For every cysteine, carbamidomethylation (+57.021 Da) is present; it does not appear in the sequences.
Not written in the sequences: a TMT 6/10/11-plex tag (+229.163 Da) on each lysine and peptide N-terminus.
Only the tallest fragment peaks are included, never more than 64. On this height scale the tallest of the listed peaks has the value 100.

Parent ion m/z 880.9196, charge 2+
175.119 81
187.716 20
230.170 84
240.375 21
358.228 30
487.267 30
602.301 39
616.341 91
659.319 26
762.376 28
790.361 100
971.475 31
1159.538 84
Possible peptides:
1. QEN(deam)GMPEEPATTAR | confident, 99%
Modified residues: deamidation on N3; Elemental formula: C69[13C]4H118N19[15N]O28S; Calculated monoisotopic mass: 1759.8250 Da; Precursor mass error: -0.2 ppm; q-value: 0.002; Source protein: Serine/threonine-protein kinase PAK 4 (PAK4, O96013); Organism: Homo sapiens; Precursor neutral mass: 1759.825 Da; Order not fixed by the main ion series: P6-E8, P9-A13
Matched peaks:
175.119 81 y1
187.716 20 unassigned
230.170 84 whole tag
240.375 21 unassigned
358.228 30 b1
487.267 30 b2
602.301 39 b3
616.341 91 y6
659.319 26 b4
762.376 28 unassigned
790.361 100 b5
971.475 31 y9
1159.538 84 y11

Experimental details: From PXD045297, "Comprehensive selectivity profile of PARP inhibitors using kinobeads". The sample under study is from Homo sapiens. Experimental condition: material: lysate mix of HEK293, K-562, HepG2 cells and placenta; method: kinobeads pull-down, TMT labelled. The peptides come from proteins digested with trypsin.